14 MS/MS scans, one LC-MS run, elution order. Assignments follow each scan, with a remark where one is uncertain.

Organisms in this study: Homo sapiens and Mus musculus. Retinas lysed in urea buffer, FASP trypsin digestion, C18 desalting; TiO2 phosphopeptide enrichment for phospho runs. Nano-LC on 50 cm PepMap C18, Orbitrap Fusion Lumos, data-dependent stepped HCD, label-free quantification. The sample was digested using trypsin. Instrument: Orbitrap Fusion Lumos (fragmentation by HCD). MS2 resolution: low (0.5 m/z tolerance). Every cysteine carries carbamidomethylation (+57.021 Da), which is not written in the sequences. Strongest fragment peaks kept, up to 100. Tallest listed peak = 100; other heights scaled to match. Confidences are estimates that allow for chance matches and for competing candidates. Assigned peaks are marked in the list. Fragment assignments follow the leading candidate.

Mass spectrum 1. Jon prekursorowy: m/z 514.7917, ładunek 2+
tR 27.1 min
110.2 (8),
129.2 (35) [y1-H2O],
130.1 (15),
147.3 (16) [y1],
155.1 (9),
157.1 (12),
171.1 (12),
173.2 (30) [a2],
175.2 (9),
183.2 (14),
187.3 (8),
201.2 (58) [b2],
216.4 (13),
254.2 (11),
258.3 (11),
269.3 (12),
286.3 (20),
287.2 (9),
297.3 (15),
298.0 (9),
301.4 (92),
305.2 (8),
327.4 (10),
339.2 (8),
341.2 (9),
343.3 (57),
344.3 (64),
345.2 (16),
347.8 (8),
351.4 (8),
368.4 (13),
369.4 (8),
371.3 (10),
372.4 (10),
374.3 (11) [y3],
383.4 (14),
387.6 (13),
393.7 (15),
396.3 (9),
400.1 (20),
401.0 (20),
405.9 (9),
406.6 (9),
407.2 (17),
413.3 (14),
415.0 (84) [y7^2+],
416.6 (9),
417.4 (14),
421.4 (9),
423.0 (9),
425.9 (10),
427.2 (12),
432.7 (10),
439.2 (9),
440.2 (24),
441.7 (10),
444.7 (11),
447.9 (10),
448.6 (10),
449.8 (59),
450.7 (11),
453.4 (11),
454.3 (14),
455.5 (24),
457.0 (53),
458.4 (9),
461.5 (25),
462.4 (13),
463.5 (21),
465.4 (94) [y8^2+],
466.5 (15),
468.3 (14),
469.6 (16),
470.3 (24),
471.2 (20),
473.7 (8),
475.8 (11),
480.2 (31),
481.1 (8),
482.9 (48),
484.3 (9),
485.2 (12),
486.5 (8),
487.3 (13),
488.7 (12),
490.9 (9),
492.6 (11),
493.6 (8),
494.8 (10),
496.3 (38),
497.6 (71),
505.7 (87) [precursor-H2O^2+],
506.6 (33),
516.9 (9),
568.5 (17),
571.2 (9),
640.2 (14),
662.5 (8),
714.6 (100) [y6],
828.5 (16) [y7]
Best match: VTNPNEVKK (strong)
PTMs: none
Molecular formula: C44H77N13O15
Calculated mass: 1027.5662 Da
Observed mass: 1027.569 Da

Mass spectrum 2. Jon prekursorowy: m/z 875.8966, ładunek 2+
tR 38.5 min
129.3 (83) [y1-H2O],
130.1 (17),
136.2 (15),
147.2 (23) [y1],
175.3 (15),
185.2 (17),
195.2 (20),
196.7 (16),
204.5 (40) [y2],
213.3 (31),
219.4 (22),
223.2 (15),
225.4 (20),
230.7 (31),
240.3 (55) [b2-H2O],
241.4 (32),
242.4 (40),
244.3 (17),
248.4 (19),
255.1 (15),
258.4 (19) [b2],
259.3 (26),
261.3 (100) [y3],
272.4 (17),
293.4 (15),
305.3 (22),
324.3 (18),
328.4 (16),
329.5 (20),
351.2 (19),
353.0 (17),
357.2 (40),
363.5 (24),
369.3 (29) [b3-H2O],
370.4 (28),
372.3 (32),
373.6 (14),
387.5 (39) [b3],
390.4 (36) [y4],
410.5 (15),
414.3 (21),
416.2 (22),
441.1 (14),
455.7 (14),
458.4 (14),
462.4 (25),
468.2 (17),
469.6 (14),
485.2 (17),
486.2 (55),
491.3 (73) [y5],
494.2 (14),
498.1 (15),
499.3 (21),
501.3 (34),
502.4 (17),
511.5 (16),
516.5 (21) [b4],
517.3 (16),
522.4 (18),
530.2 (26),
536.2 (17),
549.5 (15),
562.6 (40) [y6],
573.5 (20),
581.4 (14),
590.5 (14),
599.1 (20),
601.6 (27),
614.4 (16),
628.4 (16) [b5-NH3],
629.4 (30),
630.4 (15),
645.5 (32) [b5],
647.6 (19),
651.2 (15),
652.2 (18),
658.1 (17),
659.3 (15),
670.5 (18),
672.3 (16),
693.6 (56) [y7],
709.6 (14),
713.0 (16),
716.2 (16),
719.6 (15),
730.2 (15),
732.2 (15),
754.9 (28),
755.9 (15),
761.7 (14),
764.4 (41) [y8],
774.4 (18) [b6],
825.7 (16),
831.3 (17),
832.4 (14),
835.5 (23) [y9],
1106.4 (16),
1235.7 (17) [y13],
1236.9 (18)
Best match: KEEEEEAAAAMATEGGK (very strong)
PTMs: none
Molecular formula: C70H115N19O31S
Calculated mass: 1749.7727 Da
Observed mass: 1749.779 Da

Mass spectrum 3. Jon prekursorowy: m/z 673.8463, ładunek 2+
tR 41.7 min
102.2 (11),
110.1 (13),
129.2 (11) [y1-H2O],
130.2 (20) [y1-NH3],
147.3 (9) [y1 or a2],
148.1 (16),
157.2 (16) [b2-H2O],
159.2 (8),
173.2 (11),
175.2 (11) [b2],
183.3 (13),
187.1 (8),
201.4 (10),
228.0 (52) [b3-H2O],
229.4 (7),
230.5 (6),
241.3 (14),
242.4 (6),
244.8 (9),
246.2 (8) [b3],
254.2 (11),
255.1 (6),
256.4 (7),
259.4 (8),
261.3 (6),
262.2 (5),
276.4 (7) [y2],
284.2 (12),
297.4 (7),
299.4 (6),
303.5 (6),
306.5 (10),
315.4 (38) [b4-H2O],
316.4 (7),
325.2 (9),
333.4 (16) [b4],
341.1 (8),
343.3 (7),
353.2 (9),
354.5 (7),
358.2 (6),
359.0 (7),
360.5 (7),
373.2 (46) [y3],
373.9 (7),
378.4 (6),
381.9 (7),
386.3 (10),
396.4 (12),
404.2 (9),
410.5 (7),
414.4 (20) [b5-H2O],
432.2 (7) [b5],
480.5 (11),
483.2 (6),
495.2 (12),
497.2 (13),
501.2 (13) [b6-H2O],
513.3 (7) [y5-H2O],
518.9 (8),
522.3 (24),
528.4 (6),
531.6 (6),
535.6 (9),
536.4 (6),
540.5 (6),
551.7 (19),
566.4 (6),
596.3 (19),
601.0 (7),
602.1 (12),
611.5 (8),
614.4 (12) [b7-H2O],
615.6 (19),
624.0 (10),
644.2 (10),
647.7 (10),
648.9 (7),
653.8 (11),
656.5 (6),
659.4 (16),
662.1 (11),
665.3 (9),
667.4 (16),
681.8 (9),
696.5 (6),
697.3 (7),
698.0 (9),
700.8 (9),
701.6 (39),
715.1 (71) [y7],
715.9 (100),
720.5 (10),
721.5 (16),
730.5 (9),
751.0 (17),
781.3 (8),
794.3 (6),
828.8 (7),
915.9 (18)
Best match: SSASVSLPSGTPEK (very strong)
PTMs: none
Molecular formula: C56H95N15O23
Calculated mass: 1345.6725 Da
Observed mass: 1345.678 Da

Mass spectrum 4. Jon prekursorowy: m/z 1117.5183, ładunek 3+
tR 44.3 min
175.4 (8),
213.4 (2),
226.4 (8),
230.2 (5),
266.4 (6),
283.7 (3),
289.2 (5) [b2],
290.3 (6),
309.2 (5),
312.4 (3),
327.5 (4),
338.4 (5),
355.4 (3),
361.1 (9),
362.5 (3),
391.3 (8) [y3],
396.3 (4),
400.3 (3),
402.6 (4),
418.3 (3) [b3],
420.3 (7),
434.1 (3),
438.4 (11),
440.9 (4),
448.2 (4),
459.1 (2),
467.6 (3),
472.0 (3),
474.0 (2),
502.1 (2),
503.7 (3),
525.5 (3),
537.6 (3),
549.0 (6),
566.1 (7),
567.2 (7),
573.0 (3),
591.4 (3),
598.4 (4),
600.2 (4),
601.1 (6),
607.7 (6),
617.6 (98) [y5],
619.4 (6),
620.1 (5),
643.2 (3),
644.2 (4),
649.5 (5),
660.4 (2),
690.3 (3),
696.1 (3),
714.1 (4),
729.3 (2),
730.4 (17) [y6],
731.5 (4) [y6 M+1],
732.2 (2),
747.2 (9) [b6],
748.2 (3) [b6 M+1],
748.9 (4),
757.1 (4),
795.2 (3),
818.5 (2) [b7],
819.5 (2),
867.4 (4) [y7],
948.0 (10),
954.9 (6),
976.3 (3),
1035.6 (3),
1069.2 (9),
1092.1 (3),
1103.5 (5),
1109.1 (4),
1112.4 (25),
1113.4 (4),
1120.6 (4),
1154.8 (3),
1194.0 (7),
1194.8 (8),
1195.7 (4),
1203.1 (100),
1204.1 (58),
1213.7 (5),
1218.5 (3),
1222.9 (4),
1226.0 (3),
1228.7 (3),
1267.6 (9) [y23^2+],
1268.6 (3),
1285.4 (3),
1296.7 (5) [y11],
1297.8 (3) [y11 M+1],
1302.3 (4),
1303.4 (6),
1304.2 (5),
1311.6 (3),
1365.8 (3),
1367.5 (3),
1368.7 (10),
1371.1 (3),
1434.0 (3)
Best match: KCEAEEAEPPAATQPQTSETQISHLPESER (very strong)
PTMs: only the fixed ones
Molecular formula: C138H220N40O55S
Calculated mass: 3349.5368 Da
Observed mass: 3349.533 Da

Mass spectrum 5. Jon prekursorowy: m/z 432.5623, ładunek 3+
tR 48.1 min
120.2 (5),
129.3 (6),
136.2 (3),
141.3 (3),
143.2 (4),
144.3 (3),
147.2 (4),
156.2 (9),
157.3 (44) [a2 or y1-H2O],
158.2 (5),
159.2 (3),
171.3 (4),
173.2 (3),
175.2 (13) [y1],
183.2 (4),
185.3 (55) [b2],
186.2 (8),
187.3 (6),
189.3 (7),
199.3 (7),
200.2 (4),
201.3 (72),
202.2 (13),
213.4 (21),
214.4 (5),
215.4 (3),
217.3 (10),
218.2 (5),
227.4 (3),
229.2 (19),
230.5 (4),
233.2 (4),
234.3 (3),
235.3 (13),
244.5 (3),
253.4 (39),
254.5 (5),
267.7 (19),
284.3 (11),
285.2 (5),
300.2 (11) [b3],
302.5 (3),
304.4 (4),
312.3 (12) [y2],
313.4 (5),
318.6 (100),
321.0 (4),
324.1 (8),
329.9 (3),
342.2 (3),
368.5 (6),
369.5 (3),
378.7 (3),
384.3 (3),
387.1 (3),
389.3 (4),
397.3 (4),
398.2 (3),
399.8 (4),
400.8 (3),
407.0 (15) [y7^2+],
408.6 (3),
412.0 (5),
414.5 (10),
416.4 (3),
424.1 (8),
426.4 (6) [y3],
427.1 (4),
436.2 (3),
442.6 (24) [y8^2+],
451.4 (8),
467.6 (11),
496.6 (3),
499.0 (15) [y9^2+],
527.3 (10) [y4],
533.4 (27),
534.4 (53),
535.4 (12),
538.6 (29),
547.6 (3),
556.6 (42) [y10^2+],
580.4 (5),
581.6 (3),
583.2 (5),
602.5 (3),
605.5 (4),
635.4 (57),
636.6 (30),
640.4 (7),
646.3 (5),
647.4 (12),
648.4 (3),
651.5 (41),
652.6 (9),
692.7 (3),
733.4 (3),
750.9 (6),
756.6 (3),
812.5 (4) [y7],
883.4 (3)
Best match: ALDLAGDLTNHR (very strong)
PTMs: none
Molecular formula: C54H90N18O19
Calculated mass: 1294.6630 Da
Observed mass: 1294.665 Da

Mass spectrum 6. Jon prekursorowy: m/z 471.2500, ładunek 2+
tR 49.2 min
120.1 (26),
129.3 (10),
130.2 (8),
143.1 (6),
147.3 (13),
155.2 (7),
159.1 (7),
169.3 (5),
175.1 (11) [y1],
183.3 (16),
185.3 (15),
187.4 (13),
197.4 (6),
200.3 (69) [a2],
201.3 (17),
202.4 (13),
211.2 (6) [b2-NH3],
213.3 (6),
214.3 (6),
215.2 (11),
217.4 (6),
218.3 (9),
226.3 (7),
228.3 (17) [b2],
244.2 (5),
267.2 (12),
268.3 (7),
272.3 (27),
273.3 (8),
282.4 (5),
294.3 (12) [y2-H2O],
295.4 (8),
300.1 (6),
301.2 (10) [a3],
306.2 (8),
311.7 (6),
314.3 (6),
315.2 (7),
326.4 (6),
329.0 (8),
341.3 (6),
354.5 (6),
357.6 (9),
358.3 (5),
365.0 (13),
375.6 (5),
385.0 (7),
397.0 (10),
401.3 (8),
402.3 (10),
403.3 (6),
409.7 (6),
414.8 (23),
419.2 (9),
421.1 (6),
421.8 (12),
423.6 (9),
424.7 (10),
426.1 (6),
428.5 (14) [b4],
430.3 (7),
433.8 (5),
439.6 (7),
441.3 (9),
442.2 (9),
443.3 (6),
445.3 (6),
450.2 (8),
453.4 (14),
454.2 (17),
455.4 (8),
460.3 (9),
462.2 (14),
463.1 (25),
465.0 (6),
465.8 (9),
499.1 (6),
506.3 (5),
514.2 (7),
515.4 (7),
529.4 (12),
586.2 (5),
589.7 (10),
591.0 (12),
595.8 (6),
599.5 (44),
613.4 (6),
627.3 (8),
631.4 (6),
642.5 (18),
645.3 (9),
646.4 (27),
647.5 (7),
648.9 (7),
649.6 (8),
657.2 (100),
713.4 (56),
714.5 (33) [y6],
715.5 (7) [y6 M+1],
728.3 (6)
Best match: ARTVSDHR (weak); or NIGNTFFK with an M+1 precursor (very weak)
Observed mass: 940.485 Da

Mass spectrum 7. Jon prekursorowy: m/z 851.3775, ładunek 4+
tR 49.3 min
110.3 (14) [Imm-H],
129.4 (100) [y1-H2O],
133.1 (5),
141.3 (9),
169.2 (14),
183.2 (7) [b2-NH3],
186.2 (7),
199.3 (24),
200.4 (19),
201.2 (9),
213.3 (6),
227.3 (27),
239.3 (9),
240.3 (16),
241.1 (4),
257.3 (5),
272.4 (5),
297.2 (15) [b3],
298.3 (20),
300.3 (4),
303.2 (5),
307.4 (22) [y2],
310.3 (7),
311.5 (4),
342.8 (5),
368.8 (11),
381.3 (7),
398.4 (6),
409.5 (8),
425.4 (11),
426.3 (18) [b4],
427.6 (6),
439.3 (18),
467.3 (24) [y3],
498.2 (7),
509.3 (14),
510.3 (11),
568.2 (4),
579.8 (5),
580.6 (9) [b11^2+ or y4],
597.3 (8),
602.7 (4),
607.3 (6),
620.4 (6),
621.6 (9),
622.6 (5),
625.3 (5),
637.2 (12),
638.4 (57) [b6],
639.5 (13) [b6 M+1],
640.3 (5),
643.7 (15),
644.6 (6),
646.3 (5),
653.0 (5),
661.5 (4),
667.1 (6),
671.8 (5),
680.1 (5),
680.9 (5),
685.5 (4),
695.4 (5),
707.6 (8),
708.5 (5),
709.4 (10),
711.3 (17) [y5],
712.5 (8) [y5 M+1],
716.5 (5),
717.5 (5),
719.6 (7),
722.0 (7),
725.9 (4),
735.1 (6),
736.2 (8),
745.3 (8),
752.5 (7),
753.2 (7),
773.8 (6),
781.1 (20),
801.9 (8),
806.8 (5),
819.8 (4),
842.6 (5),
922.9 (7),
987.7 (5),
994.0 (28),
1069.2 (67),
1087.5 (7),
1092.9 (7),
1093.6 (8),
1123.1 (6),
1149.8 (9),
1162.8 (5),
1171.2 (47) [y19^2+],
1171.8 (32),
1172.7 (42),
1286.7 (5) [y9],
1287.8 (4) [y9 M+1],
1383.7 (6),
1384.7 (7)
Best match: KAPEPDPAQKPAEAEVAEEEHYCDMLCCK (very strong)
PTMs: only the fixed ones
Molecular formula: C142H220N38O51S4
Calculated mass: 3401.4672 Da
Observed mass: 3401.481 Da

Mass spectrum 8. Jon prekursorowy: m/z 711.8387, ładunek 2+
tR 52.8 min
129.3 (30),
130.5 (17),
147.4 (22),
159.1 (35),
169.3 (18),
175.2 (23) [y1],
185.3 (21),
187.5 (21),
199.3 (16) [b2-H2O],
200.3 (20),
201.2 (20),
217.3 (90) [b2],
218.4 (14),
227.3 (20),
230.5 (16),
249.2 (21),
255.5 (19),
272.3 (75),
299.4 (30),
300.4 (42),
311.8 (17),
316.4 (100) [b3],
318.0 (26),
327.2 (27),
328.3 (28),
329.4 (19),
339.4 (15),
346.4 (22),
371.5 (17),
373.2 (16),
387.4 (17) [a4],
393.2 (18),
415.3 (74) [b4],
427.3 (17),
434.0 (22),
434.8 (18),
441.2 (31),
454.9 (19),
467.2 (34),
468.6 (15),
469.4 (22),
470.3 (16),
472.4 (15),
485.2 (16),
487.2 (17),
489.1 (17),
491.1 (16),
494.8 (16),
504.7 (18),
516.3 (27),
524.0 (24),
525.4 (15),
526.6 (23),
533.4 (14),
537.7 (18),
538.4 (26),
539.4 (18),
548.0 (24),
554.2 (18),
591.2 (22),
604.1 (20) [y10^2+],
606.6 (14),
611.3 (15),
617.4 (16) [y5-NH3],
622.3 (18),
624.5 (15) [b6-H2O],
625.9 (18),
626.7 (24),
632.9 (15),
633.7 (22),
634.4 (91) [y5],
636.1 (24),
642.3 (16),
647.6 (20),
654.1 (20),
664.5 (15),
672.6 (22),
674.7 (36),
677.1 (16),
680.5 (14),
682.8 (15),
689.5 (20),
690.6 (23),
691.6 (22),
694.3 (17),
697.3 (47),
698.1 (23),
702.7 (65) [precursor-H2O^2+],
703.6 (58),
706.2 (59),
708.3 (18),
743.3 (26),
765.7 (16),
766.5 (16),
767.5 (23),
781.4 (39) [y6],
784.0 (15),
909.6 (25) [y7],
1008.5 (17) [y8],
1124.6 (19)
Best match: SEVVVQFPCSDR (very strong)
PTMs: only the fixed ones
Molecular formula: C60H95N17O21S
Calculated mass: 1421.6609 Da
Observed mass: 1421.663 Da

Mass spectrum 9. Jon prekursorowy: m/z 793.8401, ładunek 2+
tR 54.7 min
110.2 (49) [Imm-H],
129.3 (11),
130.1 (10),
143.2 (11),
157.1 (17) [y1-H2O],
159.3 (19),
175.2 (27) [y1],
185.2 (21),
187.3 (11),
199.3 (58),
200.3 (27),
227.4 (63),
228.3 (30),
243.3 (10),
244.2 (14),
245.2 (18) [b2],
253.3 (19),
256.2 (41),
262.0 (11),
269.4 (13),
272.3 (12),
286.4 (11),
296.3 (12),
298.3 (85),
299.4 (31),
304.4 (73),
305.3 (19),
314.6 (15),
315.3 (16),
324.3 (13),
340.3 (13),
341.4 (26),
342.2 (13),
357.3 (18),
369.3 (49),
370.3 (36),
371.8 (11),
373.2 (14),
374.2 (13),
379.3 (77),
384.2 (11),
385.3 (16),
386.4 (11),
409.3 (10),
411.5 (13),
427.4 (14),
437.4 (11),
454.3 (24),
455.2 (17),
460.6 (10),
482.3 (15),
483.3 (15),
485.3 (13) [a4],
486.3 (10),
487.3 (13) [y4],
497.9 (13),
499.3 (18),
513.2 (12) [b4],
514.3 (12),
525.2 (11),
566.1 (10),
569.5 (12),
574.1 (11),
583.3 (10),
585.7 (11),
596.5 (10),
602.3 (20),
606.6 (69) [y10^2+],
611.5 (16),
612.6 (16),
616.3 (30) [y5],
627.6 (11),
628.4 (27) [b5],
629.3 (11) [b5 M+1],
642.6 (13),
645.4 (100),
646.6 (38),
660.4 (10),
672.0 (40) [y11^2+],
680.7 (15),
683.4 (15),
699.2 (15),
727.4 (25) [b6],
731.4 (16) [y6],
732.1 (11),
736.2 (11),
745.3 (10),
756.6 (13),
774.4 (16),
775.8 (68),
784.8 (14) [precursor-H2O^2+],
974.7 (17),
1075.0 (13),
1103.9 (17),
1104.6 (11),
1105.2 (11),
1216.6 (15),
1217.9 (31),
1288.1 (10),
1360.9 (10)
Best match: DEMHDVEDELAQR (very strong)
PTMs: none
Molecular formula: C63H99N19O27S
Calculated mass: 1585.6678 Da
Observed mass: 1585.666 Da

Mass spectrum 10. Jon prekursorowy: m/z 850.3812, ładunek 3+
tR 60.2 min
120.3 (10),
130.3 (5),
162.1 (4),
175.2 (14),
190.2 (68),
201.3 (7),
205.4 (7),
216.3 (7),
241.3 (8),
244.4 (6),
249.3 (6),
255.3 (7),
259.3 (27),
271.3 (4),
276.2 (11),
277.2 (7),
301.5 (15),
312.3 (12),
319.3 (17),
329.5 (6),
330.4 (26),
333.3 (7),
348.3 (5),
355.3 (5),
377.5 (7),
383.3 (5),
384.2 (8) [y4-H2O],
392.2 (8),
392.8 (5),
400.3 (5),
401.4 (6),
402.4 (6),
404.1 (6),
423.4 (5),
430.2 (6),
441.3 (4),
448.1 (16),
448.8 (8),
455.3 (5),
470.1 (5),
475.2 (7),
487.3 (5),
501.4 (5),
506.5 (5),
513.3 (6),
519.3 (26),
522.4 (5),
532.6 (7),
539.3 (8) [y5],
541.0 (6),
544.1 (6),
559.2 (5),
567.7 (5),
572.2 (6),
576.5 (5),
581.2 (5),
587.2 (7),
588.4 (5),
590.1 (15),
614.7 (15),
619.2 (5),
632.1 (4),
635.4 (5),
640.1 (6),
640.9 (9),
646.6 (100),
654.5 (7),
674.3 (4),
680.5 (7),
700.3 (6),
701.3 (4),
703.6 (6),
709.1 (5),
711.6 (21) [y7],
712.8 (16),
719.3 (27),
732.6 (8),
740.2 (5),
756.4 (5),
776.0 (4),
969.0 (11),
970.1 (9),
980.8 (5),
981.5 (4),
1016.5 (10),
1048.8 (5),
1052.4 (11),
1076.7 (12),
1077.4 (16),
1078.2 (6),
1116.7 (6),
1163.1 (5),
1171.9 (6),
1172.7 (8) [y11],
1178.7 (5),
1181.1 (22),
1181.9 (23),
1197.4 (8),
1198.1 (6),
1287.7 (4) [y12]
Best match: MEEAKSQSLEEDFEGQATHTGPK (strong)
PTMs: none
Molecular formula: C106H165N29O42S
Calculated mass: 2548.1388 Da
Observed mass: 2548.122 Da

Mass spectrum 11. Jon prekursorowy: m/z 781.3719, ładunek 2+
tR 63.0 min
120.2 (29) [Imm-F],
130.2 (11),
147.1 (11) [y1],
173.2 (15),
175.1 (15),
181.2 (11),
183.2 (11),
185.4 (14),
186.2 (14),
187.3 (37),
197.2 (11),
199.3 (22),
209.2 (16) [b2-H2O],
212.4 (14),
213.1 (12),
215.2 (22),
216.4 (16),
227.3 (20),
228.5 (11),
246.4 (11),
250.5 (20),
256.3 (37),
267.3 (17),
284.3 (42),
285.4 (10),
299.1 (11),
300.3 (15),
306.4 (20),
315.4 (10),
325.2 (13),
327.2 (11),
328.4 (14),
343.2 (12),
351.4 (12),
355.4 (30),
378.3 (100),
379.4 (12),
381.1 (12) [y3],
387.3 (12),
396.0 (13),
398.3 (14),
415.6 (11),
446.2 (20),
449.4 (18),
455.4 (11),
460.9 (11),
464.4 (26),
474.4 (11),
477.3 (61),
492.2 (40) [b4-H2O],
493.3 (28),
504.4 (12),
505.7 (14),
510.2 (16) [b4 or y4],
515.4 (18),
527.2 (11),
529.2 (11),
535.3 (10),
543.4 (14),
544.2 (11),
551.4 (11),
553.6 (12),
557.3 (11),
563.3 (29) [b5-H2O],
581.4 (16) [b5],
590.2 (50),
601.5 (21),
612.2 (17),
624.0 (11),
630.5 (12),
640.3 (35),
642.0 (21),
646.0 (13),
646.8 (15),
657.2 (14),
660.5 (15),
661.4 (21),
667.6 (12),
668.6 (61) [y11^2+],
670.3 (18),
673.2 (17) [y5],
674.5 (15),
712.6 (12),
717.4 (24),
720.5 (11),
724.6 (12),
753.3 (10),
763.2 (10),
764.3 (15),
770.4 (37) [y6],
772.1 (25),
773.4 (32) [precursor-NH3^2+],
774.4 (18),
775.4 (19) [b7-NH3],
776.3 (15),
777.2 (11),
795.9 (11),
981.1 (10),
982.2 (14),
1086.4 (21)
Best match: EPPWAPNPYEFSK (very strong)
PTMs: none
Molecular formula: C75H100N16O21
Calculated mass: 1560.7249 Da
Observed mass: 1560.729 Da

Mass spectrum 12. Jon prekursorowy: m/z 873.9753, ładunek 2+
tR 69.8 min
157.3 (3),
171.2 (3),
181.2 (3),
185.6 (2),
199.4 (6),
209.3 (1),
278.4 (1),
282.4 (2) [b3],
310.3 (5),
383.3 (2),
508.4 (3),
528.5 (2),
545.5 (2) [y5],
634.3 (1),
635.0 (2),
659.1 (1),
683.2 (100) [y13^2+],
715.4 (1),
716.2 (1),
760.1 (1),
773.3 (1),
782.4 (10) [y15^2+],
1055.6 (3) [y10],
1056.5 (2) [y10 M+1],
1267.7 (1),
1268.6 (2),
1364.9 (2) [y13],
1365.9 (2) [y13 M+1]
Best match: ALPTPPDPENGLSGILR (strong)
PTMs: none
Molecular formula: C77H127N21O25
Calculated mass: 1745.9312 Da
Observed mass: 1745.936 Da

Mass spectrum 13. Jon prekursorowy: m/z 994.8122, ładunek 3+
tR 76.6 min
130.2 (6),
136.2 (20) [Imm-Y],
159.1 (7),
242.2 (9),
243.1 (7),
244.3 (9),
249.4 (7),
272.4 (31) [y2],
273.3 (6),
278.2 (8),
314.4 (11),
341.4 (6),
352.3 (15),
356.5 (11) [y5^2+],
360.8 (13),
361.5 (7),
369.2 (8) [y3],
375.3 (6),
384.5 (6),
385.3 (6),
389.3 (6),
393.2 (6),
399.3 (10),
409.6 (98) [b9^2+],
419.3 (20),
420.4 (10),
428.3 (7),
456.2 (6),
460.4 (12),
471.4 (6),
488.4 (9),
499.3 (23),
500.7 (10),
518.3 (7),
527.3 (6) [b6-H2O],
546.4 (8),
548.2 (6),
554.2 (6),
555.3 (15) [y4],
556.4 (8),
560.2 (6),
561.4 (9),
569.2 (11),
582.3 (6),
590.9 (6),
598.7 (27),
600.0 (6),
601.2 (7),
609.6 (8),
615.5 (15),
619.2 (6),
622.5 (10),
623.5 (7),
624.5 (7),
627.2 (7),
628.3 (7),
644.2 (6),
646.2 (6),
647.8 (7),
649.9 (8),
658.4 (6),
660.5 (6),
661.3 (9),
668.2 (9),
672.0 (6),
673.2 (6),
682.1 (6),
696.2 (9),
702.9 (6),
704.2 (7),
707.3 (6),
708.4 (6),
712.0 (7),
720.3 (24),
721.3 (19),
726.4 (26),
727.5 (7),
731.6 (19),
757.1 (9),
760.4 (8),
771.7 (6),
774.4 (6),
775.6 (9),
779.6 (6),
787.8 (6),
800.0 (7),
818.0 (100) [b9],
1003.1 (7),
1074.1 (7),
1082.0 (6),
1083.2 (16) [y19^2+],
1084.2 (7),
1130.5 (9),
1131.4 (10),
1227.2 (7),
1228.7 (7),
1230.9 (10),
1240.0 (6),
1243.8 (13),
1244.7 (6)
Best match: EGALSSESGASSSSYSGESLRELRWPPR (weak)
Observed mass: 2981.415 Da

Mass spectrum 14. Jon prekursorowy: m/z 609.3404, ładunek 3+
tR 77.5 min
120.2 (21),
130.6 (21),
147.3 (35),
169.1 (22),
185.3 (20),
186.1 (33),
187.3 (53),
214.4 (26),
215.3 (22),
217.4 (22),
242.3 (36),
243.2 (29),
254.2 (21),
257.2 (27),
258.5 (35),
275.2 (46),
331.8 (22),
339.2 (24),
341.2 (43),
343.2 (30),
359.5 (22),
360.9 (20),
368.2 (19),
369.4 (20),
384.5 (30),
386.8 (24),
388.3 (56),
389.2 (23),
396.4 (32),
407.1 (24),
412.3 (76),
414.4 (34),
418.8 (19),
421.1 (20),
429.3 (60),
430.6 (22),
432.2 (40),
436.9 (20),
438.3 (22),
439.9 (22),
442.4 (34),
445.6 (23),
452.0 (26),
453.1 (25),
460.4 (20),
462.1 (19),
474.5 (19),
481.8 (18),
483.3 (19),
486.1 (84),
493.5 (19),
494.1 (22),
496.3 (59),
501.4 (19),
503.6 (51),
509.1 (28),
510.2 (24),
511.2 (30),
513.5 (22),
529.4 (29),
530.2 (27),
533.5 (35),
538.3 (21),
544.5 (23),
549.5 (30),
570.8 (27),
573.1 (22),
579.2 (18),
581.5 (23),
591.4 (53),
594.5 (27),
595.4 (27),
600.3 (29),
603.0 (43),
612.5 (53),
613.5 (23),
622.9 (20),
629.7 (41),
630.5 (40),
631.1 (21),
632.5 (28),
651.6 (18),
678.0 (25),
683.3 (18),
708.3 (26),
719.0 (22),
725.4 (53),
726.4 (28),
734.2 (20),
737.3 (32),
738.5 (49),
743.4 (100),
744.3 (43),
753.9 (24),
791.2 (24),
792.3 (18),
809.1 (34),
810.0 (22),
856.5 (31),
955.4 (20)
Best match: no peptide assigned
Observed mass: 1824.999 Da